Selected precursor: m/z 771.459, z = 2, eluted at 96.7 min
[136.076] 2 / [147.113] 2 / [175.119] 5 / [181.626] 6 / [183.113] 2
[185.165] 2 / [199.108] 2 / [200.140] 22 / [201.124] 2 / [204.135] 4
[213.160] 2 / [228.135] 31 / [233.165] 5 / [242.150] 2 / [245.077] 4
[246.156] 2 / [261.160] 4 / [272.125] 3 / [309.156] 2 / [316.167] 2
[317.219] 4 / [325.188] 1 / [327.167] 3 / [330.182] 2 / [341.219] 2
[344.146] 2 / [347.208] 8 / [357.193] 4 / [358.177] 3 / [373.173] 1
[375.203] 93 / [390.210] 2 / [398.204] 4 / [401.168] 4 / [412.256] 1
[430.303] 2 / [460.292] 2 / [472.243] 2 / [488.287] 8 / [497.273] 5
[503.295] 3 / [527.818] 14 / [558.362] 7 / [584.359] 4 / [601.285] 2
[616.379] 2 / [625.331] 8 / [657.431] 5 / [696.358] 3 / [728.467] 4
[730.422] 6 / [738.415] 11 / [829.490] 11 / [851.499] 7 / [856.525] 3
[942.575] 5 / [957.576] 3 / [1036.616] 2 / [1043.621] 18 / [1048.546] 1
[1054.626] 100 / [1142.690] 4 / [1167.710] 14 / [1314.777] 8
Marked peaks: 147.11: y1, 204.14: y2, 317.22: y3, 430.30: y4, 558.36: y6, 657.43: y7, 728.47: y8, 856.53: y9, 957.58: y10, 1054.63: y11, 527.82: y11^2, 1167.71: y12, 584.36: y12^2, 1314.78: y13, 228.14: b2, 375.20: b3, 488.29: b4, 1036.62: y11-H2O, 357.19: b3-H2O, 358.18: b3-NH3, 200.14: a2, 347.21: a3, 460.29: a4, 199.11: int(PT), 233.17: int(LF-CO), 242.15: int(GAI), 261.16: int(LF), 309.16: int(PTQ-H2O), 327.17: int(PTQ), 341.22: int(VGAI), 398.20: int(PTQA), 497.27: int(PTQAV)
Proposed peptides:
1. NLFIPTQAVGAIIGK (99%)
Modifications: none | Theoretical neutral mass: 1540.8977 Da | Observed mass: 1540.903 Da

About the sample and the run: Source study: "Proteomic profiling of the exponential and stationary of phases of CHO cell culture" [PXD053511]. The sample comes from Cricetulus griseus. Sample details: strain: CHO-K1GS (non-antibody producing); material: cell pellet; medium: CD FortiCHO with 4 mM L-glutamine; treatment: cycloheximide before harvest; dose: 100 µg/ml for 5 min; time: 96 h (exponential phase). The proteins were cleaved with trypsin. Spectra were acquired by HCD fragmentation; the instrument was Orbitrap Eclipse.